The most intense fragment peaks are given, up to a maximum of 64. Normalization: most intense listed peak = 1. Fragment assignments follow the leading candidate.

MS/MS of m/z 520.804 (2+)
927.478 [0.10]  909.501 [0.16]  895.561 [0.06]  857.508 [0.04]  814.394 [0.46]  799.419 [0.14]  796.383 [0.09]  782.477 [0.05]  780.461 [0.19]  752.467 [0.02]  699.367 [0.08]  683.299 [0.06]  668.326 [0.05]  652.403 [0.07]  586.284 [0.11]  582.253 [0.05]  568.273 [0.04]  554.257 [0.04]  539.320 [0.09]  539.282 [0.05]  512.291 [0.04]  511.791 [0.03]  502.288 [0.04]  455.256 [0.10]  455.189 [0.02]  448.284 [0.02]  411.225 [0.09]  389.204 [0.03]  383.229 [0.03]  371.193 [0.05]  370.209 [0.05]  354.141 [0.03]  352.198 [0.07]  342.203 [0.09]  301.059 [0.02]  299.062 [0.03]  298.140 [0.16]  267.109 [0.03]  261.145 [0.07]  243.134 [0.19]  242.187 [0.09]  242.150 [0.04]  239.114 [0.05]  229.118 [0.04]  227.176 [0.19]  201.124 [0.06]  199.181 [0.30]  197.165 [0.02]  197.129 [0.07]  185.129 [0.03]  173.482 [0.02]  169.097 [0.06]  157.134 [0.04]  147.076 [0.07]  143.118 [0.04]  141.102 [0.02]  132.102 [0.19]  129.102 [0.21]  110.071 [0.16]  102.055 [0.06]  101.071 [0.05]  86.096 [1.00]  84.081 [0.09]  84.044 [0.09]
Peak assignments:
132.102  y1 +L
261.145  y2 +E
389.204  y3 +Q
502.288  y4 +L
799.419  y7 +PAE
242.187  b2 +KL
539.320  b5 +PAE
652.403  b6 +L
780.461  b7 +Q
909.501  b8 +E
455.256  b8^2
243.134  y2-H2O
371.193  y3-H2O
197.129  b4-NH3^2
752.467  a7
512.291  p-NH3^2
141.102  int PA-CO
169.097  int PA
242.150  int LQ
298.140  int PAE
411.225  int LPAE
539.282  int PAELQ
668.326  int PAELQE
84.044  Imm-E-H2O
84.081  Imm-K-NH3
86.096  Imm-L/I
101.071  Imm-Q
102.055  Imm-E
First choice: KLPAELQEL
P(correct): 0.99
Calculated monoisotopic mass: 1039.5914 Da; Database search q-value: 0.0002; Taxon: Homo sapiens; Measured neutral mass: 1039.593 Da; Residues the ladder does not order: K1-L2, P3-E5
Looks chimeric with: ILDISEHTL/2 at m/z 520.78, with b2 227.176, b3 342.203, y3 370.209, y5 586.284, y6 699.367, y7 814.394, y8 927.478

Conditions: Species sampled: Homo sapiens. Experimental condition: run type: fraction series; strain: SK-N-MC expressing HLA-A*02:01; material: cells; health: Ewing sarcoma; treatment: interferon gamma; dose: 100 IU/mL; time: 24 h; extract: HLA class I peptides (bb7.2 immunoprecipitation); fraction: 2. The peptides were measured without protease digestion. MS2 spectra: HCD, acquired on Orbitrap Fusion.